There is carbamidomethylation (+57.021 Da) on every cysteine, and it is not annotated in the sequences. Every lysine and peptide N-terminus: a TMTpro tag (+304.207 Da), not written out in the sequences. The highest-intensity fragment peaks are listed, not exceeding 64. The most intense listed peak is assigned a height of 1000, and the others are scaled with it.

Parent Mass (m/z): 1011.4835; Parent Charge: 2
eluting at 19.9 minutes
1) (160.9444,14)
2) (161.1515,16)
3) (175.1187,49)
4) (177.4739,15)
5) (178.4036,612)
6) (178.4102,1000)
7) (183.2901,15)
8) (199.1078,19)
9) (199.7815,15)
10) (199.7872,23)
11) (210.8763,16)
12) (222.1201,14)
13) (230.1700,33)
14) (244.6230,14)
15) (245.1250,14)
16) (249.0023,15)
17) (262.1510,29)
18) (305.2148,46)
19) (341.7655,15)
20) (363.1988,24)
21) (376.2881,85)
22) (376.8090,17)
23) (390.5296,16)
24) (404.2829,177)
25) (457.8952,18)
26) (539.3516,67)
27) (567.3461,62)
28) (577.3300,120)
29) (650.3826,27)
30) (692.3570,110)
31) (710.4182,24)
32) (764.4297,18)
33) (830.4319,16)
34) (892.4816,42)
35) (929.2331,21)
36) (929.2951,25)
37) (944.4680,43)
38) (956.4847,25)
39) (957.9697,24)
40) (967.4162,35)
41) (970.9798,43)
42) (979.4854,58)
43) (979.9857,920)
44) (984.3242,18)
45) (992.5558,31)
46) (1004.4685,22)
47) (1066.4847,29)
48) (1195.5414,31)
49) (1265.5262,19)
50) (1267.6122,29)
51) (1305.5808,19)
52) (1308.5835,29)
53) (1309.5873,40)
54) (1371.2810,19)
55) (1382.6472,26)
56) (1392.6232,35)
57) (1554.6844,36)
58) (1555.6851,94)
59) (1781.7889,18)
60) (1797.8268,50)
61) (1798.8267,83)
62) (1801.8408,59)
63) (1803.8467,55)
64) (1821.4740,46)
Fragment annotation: 175.1187 [y1], 262.1510 [y2], 363.1988 [y3], 577.3300 [y5], 692.3570 [y6], 967.4162 [y8], 1066.4847 [y9], 1308.5835 [y11], 404.2829 [b1], 567.3461 [b2], 956.4847 [b5], 245.1250 [y2-NH3], 1554.6844 [y13-CH4SO], 650.3826 [b3-CH4SO], 764.4297 [b4-CH4SO], 892.4816 [b5-CH4SO], 376.2881 [a1], 539.3516 [a2], 979.4854 [precursor-CH4SO^2+], 305.2148 [intact tag], 1309.5873 [y11 13C]
Best match: VYM[Oxidation]NQVCDDTITSR
ID confidence: 99%
Other possibilities: none
Molecular formula: C77[13C]7H137N21[15N]2O30S2
Precursor error: +0.3 ppm
Cleavages seen: 10 of 13
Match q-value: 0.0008
Taxon: Homo sapiens

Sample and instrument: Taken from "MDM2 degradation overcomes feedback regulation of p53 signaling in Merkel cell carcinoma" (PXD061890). Biological source: Homo sapiens. Enzyme: trypsin. Instrument: Orbitrap Fusion Lumos (fragmentation by HCD).